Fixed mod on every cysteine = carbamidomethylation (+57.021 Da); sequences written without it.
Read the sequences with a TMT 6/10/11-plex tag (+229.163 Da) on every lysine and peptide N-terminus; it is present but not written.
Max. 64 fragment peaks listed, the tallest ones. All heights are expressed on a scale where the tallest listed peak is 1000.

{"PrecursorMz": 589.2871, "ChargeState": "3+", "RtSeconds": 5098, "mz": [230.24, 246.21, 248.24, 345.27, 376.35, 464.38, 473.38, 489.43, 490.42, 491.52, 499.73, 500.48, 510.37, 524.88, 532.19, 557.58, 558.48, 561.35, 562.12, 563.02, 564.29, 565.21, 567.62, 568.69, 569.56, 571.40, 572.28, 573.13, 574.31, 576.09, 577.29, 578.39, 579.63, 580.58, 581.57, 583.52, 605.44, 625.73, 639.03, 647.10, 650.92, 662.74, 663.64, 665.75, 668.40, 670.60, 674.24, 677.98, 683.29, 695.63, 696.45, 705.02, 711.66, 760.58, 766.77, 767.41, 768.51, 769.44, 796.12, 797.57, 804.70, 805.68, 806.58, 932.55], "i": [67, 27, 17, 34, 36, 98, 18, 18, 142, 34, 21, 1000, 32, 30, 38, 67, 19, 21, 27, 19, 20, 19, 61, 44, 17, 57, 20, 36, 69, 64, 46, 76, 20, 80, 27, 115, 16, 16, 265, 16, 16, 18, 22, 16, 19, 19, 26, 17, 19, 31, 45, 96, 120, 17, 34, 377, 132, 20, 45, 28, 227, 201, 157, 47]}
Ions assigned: nothing assigned
Proposed peptide: unidentified

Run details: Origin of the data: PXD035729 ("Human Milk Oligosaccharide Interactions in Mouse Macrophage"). Biological source: Mus musculus. The sample: strain: RAW 264.7; material: macrophage cells; extract: streptavidin enrichment of probe-crosslinked proteins. Proteins were digested with trypsin. The method of fragmentation was CID. Low-resolution MS/MS; allow 0.5 m/z on fragment masses.